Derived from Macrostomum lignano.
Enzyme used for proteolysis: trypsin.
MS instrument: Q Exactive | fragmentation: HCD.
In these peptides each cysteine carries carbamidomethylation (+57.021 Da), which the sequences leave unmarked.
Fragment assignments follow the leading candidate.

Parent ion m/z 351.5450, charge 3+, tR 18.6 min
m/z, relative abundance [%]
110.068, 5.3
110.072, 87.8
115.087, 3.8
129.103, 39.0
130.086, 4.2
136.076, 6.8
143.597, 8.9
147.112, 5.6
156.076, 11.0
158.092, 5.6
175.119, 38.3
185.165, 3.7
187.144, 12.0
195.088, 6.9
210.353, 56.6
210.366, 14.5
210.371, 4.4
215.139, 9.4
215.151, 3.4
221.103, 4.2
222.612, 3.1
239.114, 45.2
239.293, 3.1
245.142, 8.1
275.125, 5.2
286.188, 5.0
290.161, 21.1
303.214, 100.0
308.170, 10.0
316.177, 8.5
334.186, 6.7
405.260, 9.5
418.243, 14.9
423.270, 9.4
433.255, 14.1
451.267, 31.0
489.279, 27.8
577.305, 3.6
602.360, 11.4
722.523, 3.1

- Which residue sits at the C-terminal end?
  The residue is arginine (R).

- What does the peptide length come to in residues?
  Residue count: 9.

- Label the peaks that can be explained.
  175.12 y1; 303.21 y2; 418.24 y3; 489.28 y4; 245.14 y4^2; 602.36 y5; 239.11 b2; 451.27 b4; 158.09 y1-NH3; 286.19 y2-NH3; 143.60 y2-NH3^2; 221.10 b2-H2O; 334.19 b3-H2O; 433.26 b4-H2O; 423.27 a4; 187.14 internal TL-CO; 215.14 internal TL; 110.07 immonium H

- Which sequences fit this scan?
    HTLVIADKR, probability 99%